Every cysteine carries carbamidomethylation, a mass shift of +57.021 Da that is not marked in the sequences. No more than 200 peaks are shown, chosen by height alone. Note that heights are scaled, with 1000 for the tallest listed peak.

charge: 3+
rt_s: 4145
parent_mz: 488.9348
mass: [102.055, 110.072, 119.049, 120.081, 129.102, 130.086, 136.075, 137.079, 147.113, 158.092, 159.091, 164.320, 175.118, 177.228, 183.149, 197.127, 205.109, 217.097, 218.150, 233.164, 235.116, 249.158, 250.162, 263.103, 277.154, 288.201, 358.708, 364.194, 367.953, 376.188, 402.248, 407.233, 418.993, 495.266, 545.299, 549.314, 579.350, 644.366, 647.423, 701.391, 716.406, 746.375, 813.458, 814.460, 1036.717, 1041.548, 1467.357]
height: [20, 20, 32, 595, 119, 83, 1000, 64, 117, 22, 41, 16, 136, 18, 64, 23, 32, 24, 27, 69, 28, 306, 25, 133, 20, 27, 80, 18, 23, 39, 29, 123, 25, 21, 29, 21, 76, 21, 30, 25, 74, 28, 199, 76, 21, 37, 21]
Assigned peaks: 110.072 = H immonium, 120.081 = F immonium, 129.102 = y1-18, 130.086 = y1-17, 136.075 = Y immonium, 137.079 = Y immonium iso1, 147.113 = y1, 218.150 = y2, 235.116 = internal-PH, 249.158 = a2, 250.162 = a2 iso1, 263.103 = internal-FD, 277.154 = b2, 358.708 = y6^2+, 376.188 = internal-LFD, 407.233 = y7^2+, 579.350 = y5, 716.406 = y6, 813.458 = y7, 814.460 = y7 iso1
Sequence: YLFDLPHFLTAK - 0.99
Modified residues: none
Error: +0.9 ppm
Intensity explained: 79%
Backbone bonds with an ion: 6 of 11
Source protein: PRO8NT domain-containing protein (PTTT1_LOCUS38021, A0A8J9TTE6)
Protein positions: 229-240
Organism: Phaeodactylum tricornutum
Measured neutral mass: 1463.783 Da

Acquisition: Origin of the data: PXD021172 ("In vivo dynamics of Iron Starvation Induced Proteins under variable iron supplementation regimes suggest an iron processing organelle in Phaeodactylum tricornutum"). Sample species: Phaeodactylum tricornutum. Sample conditions: material: cells. The digesting enzyme was trypsin. Note that the instrument was Q Exactive Plus.